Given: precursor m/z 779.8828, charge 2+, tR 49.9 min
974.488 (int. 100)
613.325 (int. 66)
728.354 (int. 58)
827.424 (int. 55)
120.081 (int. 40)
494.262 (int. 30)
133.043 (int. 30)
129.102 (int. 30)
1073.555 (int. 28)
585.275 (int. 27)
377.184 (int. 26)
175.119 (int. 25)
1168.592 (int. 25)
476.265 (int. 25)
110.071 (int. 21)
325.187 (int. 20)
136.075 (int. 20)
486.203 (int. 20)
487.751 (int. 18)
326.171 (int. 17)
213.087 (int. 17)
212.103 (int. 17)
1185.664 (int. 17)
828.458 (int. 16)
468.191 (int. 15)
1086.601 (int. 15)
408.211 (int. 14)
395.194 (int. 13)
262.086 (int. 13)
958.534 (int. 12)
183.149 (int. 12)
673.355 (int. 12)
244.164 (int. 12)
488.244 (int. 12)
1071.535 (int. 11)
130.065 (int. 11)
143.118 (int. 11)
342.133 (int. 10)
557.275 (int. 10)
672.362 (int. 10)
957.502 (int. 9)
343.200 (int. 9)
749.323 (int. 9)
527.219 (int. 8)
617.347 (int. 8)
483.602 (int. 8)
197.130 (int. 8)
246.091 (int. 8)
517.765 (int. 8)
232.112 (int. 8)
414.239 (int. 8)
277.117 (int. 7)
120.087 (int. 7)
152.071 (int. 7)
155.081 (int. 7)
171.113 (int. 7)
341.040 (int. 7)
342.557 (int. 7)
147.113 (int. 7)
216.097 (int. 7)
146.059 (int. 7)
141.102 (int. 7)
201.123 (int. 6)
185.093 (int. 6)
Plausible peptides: {"[Gln->pyro-Glu]-QLTC[Carbamidomethyl]VFVDHGLMR": 0.99}
Modified residues: cyclisation to pyroglutamate on the N-terminus and carbamidomethylation on C4 | Elemental formula: C68H107N19O19S2 | Theoretical neutral mass: 1557.7432 Da | Share of listed intensity explained: 53% | Bond coverage: 8 of 12 | Protein's organism: Pseudoramibacter alactolyticus
Matched peaks:
110.071,imm H
120.081,imm F
133.043,imm C(cam)
143.118,internal GL-CO
171.113,internal GL
175.119,y1+
197.130,a2+
262.086,internal TC[Carbamidomethyl]
326.171,b3+
468.191,b4-H2O+
476.265,y4+
486.203,b4+
487.751,y8++
557.275,a5+
585.275,b5+
613.325,y5+
728.354,y6+
827.424,y7+
974.488,y8+
1073.555,y9+

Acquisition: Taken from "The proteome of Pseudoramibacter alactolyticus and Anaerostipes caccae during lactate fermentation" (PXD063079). Species listed for the study: Anaerostipes caccae and Pseudoramibacter alactolyticus. Sample conditions: material: cells; time: mid-exponential phase. The protein sample was treated with trypsin for digestion. Tandem mass spectra were obtained on Q Exactive by means of HCD fragmentation.